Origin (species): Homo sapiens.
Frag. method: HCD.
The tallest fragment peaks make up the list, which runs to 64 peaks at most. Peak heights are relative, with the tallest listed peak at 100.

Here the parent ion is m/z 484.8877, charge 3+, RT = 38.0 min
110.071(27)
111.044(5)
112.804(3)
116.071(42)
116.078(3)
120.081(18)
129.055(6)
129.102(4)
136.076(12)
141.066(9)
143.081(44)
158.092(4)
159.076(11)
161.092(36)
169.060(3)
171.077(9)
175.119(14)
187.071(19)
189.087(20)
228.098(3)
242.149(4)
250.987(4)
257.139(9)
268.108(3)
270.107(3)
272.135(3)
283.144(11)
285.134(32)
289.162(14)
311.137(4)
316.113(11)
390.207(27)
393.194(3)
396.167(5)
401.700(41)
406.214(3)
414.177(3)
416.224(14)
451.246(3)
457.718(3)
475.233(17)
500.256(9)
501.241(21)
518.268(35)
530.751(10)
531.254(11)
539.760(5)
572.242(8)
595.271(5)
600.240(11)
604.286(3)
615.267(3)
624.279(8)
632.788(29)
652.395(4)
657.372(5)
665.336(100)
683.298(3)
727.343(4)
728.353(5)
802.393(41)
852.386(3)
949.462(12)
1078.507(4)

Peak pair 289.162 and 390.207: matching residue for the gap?
Measured gap 101.045 versus residue mass 101.048: a match to threonine (T).

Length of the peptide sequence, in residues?
13 residues in total.

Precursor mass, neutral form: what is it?
Taking the proton mass 1.00728 off the m/z and then multiplying by 3 gives 1451.641 Da.

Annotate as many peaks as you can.
110.071,immonium H
120.081,immonium F
141.066,int(TG-H2O)
158.092,y1-NH3+
159.076,int(TG)
161.092,a2+
169.060,int(GE-H2O)
171.077,b2-H2O+
175.119,y1+
187.071,int(GE)
189.087,b2+
228.098,b3-H2O+
257.139,int(FH-CO)
272.135,y3-NH3+
285.134,int(FH)
289.162,y3+
316.113,int(GEE)
390.207,y4+
396.167,int(EFH-H2O)
401.700,y7++
414.177,int(EFH)
475.233,y8++
500.256,y5-H2O+
501.241,y5-NH3+
518.268,y5+
530.751,y9-H2O++
531.254,y9-H2O++ isotope
539.760,y9++
595.271,y10-H2O++
624.279,y11-NH3++
632.788,y11++
665.336,y6+
802.393,y7+
949.462,y8+
1078.507,y9+

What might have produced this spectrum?
STGEEFHFQTGGR
Estimated probability: 0.99

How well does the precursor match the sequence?
With a calculated m/z of 484.8883, the error comes to -1.2 ppm.

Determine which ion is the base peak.
That peak, m/z 665.336, is y6+: the last 6 residues (FQTGGR), charge 1+.

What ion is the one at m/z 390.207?
m/z 390.207 corresponds to y4+, i.e. the last 4 residues (TGGR), charge 1+.